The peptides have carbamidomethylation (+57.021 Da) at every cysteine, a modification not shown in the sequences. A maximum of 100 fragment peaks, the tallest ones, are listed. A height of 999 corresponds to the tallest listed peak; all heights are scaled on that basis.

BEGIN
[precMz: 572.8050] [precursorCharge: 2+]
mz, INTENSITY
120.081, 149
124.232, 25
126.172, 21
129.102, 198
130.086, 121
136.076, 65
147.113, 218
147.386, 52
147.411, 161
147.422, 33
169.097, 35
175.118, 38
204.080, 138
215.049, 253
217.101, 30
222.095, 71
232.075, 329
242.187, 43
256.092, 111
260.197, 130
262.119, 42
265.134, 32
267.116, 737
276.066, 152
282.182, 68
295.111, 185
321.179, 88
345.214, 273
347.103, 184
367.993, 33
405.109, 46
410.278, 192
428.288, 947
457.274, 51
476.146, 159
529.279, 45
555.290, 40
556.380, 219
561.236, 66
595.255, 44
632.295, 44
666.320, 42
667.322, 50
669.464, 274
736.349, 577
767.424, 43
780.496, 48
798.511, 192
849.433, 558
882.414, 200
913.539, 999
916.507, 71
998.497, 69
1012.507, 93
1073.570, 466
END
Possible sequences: {"ACDELKPALK": "99%"}
Formula: C49H85N13O16S
Calculated monoisotopic mass: 1143.5958 Da
Mass error: -0.3 ppm
Bonds covered: 8 of 9
Protein match: Aminopeptidase W07G4.4 (LOC113506144, A0A7E5WVD4)
Taxon: Trichoplusia ni
Measured neutral mass: 1143.595 Da
Fragment ions: y1 +K (147.113), y2 +L (260.197), y4 +PA (428.288), y5 +K (556.380), y6 +L (669.464), y7 +E (798.511), y8 +D (913.539), y8++ (457.274), y9 +C (1073.570), b2 +AC (232.075), b3 +D (347.103), b4 +E (476.146), b9 (998.497), y1-H2O (129.102), y1-NH3 (130.086), y2-H2O (242.187), y4-H2O (410.278), y7-H2O (780.496), a2 (204.080), int. PA (169.097), int. CD (276.066), int. PAL (282.182), int. CDE (405.109)

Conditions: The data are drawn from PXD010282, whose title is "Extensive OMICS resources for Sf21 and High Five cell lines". Species in the dataset: Spodoptera frugiperda and Trichoplusia ni. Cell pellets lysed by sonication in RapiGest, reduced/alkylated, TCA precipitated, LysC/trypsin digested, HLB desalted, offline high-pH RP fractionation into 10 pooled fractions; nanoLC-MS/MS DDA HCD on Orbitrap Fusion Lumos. Recorded for this sample: strain: High Five; material: cells; extract: tryptic peptides, high pH reversed-phase prefractionated; method: MaxQuant Andromeda peak list, HCD FTMS. Proteins were cut into peptides with trypsin. The peak lists were processed by MaxQuant, which moves fragments of known charge to their 1+ m/z.